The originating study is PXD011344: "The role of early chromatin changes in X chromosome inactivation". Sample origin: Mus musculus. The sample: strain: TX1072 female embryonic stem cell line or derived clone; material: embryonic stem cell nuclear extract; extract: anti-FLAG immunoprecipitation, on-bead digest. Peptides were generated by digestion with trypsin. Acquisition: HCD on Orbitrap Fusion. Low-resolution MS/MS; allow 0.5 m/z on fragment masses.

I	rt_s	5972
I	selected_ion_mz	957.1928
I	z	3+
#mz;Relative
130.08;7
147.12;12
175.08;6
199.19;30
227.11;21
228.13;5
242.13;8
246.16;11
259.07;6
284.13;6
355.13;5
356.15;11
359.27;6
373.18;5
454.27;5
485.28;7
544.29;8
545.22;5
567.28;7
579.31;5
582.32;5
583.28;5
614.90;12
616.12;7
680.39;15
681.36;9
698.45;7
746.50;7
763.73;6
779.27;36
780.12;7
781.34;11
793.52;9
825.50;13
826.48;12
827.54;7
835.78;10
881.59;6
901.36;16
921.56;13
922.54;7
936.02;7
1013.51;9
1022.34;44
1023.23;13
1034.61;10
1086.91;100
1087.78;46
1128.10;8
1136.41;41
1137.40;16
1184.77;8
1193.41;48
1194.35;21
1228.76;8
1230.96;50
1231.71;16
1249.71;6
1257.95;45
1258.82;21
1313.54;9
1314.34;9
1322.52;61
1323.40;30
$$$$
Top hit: LLEENVEQNMIGRLPVLQLTIQYR
Chance of being right: 99%
Alternative assignments: none
Modified residues: none
Chemical formula: C127H213N35O38S
Calculated monoisotopic mass: 2868.5531 Da
Error: +1.2 ppm
Share of listed intensity explained: 59%
Backbone bonds with an ion: 17 of 23
Organism: Mus musculus
Precursor neutral mass: 2868.557 Da
Ions assigned: 175.08 is y1, 199.19 is a2, 227.11 is b2, 356.15 is b3, 485.28 is b4, 567.28 is y9²⁺, 579.31 is y4, 582.32 is b5-NH3, 680.39 is y5, 698.45 is b6, 779.27 is y13²⁺, 793.52 is y6, 835.78 is y14²⁺, 901.36 is y15²⁺, 921.56 is y7, 922.54 is y7 isotope, 1022.34 is y17²⁺, 1034.61 is y8, 1086.91 is y18²⁺, 1136.41 is y19²⁺, 1193.41 is y20²⁺, 1230.96 is y10, 1257.95 is y21²⁺, 1322.52 is y22²⁺